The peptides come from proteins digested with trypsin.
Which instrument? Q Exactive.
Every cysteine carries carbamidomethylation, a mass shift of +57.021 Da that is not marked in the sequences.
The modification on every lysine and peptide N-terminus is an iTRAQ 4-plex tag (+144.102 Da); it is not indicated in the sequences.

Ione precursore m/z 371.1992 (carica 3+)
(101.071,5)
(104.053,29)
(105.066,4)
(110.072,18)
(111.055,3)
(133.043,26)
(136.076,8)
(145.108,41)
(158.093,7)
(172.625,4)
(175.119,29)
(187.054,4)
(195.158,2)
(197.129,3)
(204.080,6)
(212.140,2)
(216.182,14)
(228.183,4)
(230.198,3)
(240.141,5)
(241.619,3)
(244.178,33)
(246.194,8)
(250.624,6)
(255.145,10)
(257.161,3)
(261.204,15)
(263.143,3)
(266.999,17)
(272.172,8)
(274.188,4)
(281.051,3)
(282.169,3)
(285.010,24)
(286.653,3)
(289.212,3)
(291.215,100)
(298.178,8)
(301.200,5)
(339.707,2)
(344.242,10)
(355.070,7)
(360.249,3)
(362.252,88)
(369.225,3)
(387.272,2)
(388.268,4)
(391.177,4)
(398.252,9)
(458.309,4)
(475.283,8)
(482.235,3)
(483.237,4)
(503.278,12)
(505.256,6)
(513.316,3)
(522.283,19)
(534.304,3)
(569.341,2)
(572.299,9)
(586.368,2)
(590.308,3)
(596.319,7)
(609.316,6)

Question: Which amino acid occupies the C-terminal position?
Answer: K, lysine.

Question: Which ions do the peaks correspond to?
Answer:
ion	m/z
y1	291.22
y2	362.25
y3	522.28
y4	609.32
b1	244.18
b3	503.28
b4	590.31
y1-17	274.19
y3-17	505.26
b4-18	572.30
a1	216.18
a2	344.24
a3	475.28
immonium Q	101.07
immonium M	104.05
immonium C(cam)	133.04
whole tag	145.11

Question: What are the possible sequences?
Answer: VQMSCAK
Chance of being right: 99%

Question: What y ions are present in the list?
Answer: y1, y2, y3 and y4.

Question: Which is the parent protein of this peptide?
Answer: Leucine rich repeat containing 37A (Lrrc37a, B1AWG4), residues 3105 to 3111.

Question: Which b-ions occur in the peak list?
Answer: b1, b3 and b4.